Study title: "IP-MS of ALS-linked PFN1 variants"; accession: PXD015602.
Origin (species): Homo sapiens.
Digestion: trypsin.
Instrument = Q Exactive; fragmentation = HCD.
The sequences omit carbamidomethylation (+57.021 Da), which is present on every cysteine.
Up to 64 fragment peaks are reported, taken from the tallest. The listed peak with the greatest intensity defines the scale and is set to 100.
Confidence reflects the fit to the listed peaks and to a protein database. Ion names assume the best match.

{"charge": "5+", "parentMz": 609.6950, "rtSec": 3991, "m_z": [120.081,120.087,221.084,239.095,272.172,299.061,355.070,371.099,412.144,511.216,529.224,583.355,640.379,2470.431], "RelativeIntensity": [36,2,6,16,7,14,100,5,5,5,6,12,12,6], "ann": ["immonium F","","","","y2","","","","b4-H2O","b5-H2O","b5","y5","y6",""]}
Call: EDANVFASAM[Oxidation]MHALEVLNSQETGPTLPR (0.30) or EDANVFASAMM[Oxidation]HALEVLNSQETGPTLPR (0.30)
These differ only in where the modification sits.
Neutral mass: 3043.439 Da